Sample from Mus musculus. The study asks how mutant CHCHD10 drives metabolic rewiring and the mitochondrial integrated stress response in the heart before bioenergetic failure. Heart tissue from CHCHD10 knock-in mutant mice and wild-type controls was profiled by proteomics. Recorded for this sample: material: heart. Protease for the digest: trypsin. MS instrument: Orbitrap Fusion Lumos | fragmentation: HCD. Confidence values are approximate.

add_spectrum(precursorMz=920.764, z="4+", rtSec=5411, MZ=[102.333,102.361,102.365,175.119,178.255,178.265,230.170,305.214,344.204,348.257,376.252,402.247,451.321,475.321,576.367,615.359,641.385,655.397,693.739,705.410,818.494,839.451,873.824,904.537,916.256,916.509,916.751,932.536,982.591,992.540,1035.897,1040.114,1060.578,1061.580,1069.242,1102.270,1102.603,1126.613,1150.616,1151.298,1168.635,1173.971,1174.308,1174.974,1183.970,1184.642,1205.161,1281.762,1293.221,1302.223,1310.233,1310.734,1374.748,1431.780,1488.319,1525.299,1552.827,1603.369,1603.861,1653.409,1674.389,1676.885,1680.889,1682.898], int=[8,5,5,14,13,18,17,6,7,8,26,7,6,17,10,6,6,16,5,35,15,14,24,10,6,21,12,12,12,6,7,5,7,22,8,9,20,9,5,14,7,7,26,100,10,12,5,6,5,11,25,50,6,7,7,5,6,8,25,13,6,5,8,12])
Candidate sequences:
#1 [+304.2071]-AVTELNEPLSNEDRNLLSVAYK[+304.2071]NVVGAR, 0.99
Mods: a TMTpro tag on the N-terminus and a TMTpro tag on K22
Calculated mass: 3679.0190 Da
Explained intensity: 58%
Backbone bonds with an ion: 18 of 27
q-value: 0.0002
From protein: 14-3-3 protein eta (Ywhah, P68510)
Location: 29-56
Observed mass: 3679.027 Da
Order not fixed by the main ion series: P8-L9, S10-E12, N15-S18, A20-K22, G26-A27
Matched peaks: 1310.734 (y21²⁺+i), 705.410 (b4), 376.252 (b1), 1310.233 (y21²⁺), 1603.861 (y26²⁺+i), 873.824 (y21³⁺), 1061.580 (b7), 916.509 (precursor-NH3⁴⁺), 1102.603 (y27³⁺+i), 475.321 (b2), 655.397 (y15³⁺), 818.494 (b5), 175.119 (y1), 982.591 (y15²⁺), 932.536 (b6), 904.537 (y14²⁺), 576.367 (b3), 1126.613 (b25³⁺), 1102.270 (y27³⁺), 1069.242 (y26³⁺), 348.257 (a1), 1603.369 (y26²⁺), 1431.780 (y23²⁺), 1060.578 (b23³⁺), 1488.319 (y24²⁺), 402.247 (y4), 1552.827 (y25²⁺), 1281.762 (y9), 1374.748 (y22²⁺), 992.540 (y24³⁺), 615.359 (y6), 641.385 (y9²⁺), 305.214 (intact tag), 916.256 (precursor-H2O⁴⁺), 1205.161 (y19²⁺), 1150.616 (b18²⁺), 693.739 (y16³⁺), 1040.114 (y16²⁺)